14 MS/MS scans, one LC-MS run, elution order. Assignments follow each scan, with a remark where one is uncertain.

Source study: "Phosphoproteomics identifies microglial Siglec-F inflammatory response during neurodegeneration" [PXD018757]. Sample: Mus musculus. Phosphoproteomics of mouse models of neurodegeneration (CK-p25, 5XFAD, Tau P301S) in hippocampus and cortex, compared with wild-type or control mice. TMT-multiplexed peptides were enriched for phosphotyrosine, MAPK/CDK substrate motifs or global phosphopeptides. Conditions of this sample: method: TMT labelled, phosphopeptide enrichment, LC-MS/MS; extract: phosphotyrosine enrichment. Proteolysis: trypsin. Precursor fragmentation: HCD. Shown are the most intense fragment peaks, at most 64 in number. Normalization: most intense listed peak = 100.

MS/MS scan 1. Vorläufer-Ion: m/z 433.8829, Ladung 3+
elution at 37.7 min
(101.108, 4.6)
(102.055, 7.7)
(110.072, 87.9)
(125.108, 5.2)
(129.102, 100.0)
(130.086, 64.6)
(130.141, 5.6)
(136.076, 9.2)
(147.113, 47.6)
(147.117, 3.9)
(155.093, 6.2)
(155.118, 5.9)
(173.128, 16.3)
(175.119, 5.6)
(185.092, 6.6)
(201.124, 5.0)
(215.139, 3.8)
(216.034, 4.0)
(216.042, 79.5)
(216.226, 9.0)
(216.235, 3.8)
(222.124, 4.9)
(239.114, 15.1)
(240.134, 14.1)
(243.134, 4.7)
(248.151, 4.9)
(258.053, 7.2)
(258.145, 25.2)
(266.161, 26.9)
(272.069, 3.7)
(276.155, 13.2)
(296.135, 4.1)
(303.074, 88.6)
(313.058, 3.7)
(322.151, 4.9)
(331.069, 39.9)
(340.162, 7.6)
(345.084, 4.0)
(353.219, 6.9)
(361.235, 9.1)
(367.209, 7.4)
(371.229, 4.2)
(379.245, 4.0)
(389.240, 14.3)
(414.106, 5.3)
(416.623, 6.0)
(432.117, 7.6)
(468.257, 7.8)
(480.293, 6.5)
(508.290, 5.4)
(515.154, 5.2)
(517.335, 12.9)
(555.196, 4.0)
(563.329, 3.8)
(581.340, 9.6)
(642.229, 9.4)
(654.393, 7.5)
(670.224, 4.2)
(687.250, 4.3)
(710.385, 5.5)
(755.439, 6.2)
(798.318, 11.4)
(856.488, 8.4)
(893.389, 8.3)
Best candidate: LSY[+79.9663]TTHKLEK (prob. 0.75) or LS[+79.9663]YTTHKLEK (prob. 0.20)
The doubt is over which residue is modified.
Protein match: Brain-enriched guanylate kinase-associated protein (Begain, Q68EF6)
Peaks accounted for under the best match:
Imm-K	101.108
Imm-E	102.055
Imm-H	110.072
y1-H2O	129.102
y1-NH3	130.086
Imm-Y	136.076
y1	147.113
a2	173.128
b2	201.124
Imm-Y(ph)	216.042
y2-H2O	258.145
y2	276.155
int. TTH-H2O	322.151
int. TTH	340.162
int. THK	367.209
y3-H2O	371.229
int. HKL	379.245
y3	389.240
int. SY[+79.9663]T-H2O	414.106
int. SY[+79.9663]T	432.117
int. TTHK	468.257
int. THKL	480.293
int. HKLE	508.290
y4	517.335
y5	654.393
y6	755.439
y7	856.488
b7-H2O	893.389

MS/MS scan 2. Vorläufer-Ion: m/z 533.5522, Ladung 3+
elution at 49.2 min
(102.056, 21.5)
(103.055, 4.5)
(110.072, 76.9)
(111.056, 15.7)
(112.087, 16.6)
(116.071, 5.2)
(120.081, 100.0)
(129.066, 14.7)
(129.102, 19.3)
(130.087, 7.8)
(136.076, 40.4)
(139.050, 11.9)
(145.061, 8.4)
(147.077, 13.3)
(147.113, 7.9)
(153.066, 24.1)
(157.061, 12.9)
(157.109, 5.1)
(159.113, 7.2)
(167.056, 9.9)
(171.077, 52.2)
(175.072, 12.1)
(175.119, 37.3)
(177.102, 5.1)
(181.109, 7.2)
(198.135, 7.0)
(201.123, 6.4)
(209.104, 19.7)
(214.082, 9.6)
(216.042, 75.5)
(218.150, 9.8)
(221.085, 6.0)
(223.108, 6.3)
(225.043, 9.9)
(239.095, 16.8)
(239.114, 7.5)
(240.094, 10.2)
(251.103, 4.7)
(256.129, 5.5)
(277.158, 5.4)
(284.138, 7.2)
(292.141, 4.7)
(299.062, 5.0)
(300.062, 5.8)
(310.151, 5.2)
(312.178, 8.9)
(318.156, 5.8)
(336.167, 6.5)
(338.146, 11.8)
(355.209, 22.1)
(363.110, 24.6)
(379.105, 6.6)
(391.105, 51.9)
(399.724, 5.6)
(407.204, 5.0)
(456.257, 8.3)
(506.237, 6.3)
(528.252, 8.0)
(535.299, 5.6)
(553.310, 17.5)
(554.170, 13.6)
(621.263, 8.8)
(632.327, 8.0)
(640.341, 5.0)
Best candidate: FY[+79.9663]YSSGSSSPTHAK (prob. 0.85)
Protein match: Claudin-11 (Cldn11, Q60771)
Order not shown by the fragments: F1-Y2, S4-S8
Peaks accounted for:
Imm-H	110.072
Imm-F	120.081
y1-H2O	129.102
y1-NH3	130.087
Imm-Y	136.076
int. SG	145.061
int. SS-CO	147.077
y1	147.113
int. SS-H2O	157.061
int. SS	175.072
int. HA-CO	181.109
y2-NH3	201.123
int. HA	209.104
Imm-Y(ph)	216.042
y2	218.150
int. YS-CO	223.108
int. TH	239.114
int. YS	251.103
y5++	277.158
int. THA-H2O	292.141
int. THA	310.151
int. PTH-H2O	318.156
int. PTH	336.167
y3	355.209
a2	363.110
b2	391.105
int. PTHA	407.204
y4	456.257
y5-H2O	535.299
y5	553.310
b3	554.170
y6	640.341

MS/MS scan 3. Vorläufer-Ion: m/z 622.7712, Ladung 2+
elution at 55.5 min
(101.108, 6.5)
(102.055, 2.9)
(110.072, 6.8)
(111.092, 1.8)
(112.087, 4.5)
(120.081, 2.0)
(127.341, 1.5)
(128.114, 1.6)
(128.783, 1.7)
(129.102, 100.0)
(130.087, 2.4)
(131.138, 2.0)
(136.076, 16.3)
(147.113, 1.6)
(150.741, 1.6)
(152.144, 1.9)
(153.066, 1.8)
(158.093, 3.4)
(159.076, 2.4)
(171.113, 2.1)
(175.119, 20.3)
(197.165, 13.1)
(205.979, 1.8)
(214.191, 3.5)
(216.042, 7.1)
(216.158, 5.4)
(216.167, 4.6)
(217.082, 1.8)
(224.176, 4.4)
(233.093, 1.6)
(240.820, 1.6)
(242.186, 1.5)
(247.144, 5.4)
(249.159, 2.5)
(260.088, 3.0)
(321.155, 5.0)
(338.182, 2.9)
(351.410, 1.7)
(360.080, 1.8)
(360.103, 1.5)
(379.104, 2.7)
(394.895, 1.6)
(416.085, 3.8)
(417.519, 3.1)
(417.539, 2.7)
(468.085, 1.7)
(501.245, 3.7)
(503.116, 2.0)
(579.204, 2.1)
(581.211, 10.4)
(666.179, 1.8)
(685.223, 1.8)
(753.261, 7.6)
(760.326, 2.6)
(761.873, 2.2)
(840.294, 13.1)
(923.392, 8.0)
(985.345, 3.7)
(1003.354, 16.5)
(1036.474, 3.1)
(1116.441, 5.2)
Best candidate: KIYSGDY[+79.9663]YR (prob. 0.98)
Order not shown by the fragments: G5-D6
Peaks accounted for:
a1	101.108
Imm-R-NH3	112.087
Imm-Y	136.076
y1-NH3	158.093
y1	175.119
a2	214.191
Imm-Y(ph)	216.042
b2-H2O	224.176
b2	242.186
int. SGD	260.088
y2-NH3	321.155
y2	338.182
int. GDY[+79.9663]	416.085
int. SGDY[+79.9663]	503.116
y3	581.211
y5	753.261
y6	840.294
y7-H2O	985.345
y7	1003.354
y8	1116.441

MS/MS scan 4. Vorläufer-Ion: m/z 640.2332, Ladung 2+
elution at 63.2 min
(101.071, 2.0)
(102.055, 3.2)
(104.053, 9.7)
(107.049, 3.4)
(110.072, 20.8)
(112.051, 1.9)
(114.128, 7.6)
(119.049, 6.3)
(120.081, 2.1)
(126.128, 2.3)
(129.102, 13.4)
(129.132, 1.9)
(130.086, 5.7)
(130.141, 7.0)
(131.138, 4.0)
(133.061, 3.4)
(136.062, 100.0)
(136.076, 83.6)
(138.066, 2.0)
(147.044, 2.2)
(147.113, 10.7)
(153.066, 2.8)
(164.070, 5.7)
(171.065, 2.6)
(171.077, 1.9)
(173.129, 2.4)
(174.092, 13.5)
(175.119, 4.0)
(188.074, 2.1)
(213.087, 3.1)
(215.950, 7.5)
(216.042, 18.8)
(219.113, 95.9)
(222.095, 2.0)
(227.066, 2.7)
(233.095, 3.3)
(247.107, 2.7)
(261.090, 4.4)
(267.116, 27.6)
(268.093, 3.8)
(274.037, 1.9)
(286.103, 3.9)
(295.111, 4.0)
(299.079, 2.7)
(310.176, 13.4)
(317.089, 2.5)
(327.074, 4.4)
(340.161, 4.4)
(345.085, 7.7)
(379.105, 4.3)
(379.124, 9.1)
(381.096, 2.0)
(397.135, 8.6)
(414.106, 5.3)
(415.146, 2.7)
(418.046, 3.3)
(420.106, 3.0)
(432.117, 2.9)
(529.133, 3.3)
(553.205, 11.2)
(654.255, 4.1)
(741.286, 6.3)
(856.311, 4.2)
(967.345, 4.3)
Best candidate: YMEDSTY[+79.9663]YK (prob. 0.98)
Protein match: Focal adhesion kinase 1 (Ptk2, P34152)
Order not shown by the fragments: Y1-M2
Peaks accounted for:
Imm-E	102.055
Imm-M	104.053
y1-H2O	129.102
y1-NH3	130.086
Imm-Y	136.076
y1	147.113
Imm-Y(ph)	216.042
a2	267.116
b2	295.111
y2	310.176
int. STY[+79.9663]-H2O	414.106
int. STY[+79.9663]	432.117
y3	553.205
y4	654.255
y5	741.286
y6	856.311
y7-H2O	967.345

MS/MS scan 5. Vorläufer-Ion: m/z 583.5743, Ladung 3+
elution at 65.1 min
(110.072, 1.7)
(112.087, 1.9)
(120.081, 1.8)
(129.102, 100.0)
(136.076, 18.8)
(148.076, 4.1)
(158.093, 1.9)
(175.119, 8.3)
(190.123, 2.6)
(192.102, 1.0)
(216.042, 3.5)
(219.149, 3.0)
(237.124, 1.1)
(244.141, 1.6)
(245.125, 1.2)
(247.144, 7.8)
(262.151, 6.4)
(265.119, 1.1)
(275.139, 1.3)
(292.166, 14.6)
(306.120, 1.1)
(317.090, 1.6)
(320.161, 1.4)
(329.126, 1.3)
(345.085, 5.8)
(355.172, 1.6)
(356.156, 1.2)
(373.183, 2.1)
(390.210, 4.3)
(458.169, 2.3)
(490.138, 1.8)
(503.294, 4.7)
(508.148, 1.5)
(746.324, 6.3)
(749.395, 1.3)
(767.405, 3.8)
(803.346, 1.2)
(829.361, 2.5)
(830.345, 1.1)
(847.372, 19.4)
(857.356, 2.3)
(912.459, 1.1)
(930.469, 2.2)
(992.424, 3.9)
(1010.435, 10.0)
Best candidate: no reliable match

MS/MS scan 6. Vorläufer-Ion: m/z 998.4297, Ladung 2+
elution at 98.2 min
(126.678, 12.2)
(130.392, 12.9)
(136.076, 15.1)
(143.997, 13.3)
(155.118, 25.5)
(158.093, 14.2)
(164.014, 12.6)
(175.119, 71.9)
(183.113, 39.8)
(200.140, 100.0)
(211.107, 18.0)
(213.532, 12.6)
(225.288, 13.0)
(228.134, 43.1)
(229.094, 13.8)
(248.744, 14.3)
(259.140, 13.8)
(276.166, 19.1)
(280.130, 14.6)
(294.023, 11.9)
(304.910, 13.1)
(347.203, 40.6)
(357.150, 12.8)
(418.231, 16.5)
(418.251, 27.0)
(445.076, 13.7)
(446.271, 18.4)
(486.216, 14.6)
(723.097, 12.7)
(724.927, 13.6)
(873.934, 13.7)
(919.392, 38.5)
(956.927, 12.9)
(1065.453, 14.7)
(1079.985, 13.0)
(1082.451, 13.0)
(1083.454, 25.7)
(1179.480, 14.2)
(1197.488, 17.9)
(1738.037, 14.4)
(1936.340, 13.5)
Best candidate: NLSEGNNANYTEY[+79.9663]VATR (prob. 0.80)
Peaks accounted for:
Imm-Y	136.076
y1-NH3	158.093
y1	175.119
a2	200.140
b2-NH3	211.107
b2	228.134
int. NN	229.094
y2-NH3	259.140
y2	276.166
y3	347.203
int. GNNA	357.150
y4	446.271
y7	919.392
y8	1082.451
y9-NH3	1179.480

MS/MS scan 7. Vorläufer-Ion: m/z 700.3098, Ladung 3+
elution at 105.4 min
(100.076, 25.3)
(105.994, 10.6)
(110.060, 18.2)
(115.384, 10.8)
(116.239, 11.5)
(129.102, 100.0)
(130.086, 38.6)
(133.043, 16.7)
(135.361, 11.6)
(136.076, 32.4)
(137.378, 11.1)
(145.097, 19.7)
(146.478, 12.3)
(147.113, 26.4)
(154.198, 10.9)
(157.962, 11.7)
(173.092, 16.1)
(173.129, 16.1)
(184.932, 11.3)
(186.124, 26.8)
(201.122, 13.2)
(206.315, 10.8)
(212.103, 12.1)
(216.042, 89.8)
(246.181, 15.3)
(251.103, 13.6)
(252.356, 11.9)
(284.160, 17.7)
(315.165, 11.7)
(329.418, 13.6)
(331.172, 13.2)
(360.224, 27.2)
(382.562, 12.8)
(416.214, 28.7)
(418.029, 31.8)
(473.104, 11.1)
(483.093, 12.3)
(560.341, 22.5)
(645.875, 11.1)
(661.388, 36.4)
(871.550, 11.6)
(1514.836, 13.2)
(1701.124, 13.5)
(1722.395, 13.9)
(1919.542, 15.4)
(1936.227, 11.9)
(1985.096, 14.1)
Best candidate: ATKDYC[+57.0215]NNY[+79.9663]DLTSLNVK (prob. 0.70) or ATKDY[+79.9663]C[+57.0215]NNYDLTSLNVK (prob. 0.20)
The doubt is over which residue is modified.
Protein match: Caskin-1 (Caskin1, Q6P9K8)
Peaks accounted for under the best match:
y1-H2O	129.102
y1-NH3	130.086
Imm-C(cam)	133.043
Imm-Y	136.076
a2	145.097
y1	147.113
b2	173.092
Imm-Y(ph)	216.042
y2	246.181
b3-NH3	284.160
int. SLN	315.165
y3	360.224
b4	416.214
int. NY[+79.9663]D	473.104
y5	560.341
y6	661.388

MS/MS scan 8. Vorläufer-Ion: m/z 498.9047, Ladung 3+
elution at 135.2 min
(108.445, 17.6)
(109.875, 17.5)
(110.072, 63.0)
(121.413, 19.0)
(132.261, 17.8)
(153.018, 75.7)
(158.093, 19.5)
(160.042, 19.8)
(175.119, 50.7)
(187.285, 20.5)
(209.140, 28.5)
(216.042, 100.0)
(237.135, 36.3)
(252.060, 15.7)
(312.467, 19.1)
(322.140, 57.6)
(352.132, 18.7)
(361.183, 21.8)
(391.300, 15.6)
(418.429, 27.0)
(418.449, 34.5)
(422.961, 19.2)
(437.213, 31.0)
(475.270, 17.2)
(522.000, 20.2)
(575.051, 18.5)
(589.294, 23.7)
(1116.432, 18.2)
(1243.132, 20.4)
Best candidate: HVEAIY[+79.9663]IDIADR (prob. 0.85)
Protein match: Phosphatidylinositol transfer protein alpha isoform (Pitpna, P53810)
Order not shown by the fragments: H1-V2, E3-A4, I5-I7, D8-I9, A10-D11
Peaks accounted for:
Imm-H	110.072
y1-NH3	158.093
y1	175.119
a2	209.140
Imm-Y(ph)	216.042
b2	237.135
y3	361.183
b4	437.213
y5	589.294

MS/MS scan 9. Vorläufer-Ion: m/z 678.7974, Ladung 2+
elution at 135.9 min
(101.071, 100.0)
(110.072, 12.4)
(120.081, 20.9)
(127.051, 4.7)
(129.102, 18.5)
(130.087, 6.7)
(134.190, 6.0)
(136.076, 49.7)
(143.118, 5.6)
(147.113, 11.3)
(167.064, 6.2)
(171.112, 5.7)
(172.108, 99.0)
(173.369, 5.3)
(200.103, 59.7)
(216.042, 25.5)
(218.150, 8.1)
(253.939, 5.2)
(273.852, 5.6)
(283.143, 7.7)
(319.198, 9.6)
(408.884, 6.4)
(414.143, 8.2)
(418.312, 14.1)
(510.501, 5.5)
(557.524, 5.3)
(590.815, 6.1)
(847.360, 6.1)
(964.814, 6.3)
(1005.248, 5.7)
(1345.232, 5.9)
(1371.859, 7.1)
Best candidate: unknown

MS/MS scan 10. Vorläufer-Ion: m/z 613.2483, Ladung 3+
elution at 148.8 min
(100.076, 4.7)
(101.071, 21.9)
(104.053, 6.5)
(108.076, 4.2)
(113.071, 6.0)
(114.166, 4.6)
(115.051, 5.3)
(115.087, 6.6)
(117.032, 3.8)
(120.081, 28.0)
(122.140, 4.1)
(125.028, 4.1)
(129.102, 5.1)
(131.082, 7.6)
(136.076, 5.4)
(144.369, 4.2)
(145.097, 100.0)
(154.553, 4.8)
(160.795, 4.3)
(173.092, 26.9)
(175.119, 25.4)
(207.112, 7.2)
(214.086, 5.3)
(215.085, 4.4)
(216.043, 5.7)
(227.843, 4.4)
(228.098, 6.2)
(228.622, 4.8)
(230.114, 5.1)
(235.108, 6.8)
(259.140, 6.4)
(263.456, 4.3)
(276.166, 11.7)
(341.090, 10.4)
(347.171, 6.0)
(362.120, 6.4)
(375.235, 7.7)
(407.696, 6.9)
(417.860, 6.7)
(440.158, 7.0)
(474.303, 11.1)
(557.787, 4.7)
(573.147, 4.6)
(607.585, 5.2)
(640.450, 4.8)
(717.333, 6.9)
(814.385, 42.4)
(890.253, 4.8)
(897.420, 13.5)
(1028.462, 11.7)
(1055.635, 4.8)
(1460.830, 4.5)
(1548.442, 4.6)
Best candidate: TAGTSFM[+15.9949]MT[+79.9663]PY[+79.9663]VVTR (prob. 0.95)
Order not shown by the fragments: T1-A2, T4-T9
Peaks accounted for:
Imm-M	104.053
Imm-F	120.081
Imm-Y	136.076
a2	145.097
b2	173.092
y1	175.119
int. SF-CO	207.112
Imm-Y(ph)	216.043
b3	230.114
int. SF	235.108
y2-NH3	259.140
y2	276.166
int. PY[+79.9663]	341.090
y3	375.235
y6++	407.696
int. PY[+79.9663]V	440.158
y4	474.303
y5	717.333
y6	814.385
y7-H3PO4	897.420
y8-H3PO4	1028.462

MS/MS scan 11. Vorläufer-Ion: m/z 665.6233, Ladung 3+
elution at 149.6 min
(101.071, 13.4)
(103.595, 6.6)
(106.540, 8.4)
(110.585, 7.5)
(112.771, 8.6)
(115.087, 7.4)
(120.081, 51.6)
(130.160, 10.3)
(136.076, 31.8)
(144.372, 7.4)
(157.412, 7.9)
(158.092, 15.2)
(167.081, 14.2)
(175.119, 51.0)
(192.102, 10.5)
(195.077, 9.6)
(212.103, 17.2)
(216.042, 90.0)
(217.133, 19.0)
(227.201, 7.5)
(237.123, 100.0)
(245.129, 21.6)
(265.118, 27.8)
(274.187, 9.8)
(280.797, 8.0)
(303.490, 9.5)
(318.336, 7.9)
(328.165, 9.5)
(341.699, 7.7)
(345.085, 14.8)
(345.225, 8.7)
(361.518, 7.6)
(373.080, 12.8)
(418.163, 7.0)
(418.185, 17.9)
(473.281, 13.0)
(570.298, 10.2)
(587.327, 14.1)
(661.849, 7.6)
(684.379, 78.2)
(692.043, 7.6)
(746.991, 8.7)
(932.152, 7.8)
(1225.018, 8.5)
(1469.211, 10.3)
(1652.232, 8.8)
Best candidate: TYVDPFTY[+79.9663]EDPNQAVR (prob. 0.50) or TY[+79.9663]VDPFTYEDPNQAVR (prob. 0.25) or TYVDPFT[+79.9663]YEDPNQAVR (prob. 0.10)
The doubt is over which residue is modified.
Protein match: Ephrin type-A receptor 4 (Epha4, Q03137)
Peaks accounted for under the best match:
Imm-Q	101.071
Imm-F	120.081
Imm-Y	136.076
y1-NH3	158.092
y1	175.119
int. PN	212.103
Imm-Y(ph)	216.042
int. PF-CO	217.133
a2	237.123
int. PF	245.129
b2	265.118
y2	274.187
int. TY[+79.9663]	345.085
y3	345.225
int. Y[+79.9663]E	373.080
y4	473.281
y5-NH3	570.298
y5	587.327
y6	684.379

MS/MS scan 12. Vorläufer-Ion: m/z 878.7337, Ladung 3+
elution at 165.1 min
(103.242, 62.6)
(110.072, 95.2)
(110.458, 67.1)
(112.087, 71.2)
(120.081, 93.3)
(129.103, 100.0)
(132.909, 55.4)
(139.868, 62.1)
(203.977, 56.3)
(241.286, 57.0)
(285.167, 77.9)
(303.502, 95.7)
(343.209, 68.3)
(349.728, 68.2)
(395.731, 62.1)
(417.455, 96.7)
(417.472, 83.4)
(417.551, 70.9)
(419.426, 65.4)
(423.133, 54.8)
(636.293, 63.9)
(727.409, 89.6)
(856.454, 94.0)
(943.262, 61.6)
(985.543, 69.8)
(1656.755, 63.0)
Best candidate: no reliable match

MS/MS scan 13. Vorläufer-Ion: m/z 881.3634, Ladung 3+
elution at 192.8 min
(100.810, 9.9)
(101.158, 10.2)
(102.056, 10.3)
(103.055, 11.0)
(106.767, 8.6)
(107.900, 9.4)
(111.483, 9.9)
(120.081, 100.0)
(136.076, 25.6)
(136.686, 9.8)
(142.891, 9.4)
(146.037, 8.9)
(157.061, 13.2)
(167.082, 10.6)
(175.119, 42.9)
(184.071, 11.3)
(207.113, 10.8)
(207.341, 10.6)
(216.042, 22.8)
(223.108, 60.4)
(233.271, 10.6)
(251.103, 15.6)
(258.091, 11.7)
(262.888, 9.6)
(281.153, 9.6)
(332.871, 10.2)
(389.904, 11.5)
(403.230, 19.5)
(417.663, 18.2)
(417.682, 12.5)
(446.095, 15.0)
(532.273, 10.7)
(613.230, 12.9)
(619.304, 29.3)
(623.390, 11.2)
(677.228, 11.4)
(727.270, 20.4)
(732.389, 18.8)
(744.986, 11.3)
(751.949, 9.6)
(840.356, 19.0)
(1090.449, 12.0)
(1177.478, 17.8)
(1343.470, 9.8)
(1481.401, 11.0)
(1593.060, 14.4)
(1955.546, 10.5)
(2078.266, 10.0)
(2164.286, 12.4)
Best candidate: SYNNPPC[+57.0215]EENLFSDY[+79.9663]ISEVER (prob. 0.90)
Protein match: Glutamate receptor ionotropic, NMDA 2B (Grin2b, Q01097)
Order not shown by the fragments: S1-Y2, N3-F12, D14-Y15, V19-E20
Peaks accounted for:
Imm-E	102.056
Imm-F	120.081
Imm-Y	136.076
y1	175.119
Imm-Y(ph)	216.042
a2	223.108
b2	251.103
int. PC[+57.0215]	258.091
y3	403.230
int. SDY[+79.9663]	446.095
y4	532.273
int. PPC[+57.0215]EE	613.230
y5	619.304
int. PPC[+57.0215]EEN	727.270
y6	732.389
y8	1090.449
y9	1177.478

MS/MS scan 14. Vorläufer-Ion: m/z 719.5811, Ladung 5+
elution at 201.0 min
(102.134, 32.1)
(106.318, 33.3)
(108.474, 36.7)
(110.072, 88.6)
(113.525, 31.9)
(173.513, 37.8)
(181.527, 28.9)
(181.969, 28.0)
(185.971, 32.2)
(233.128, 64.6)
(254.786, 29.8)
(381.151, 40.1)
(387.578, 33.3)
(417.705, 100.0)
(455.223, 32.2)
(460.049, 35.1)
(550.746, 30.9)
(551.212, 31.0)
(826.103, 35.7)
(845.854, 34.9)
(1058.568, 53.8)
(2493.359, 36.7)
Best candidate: no reliable match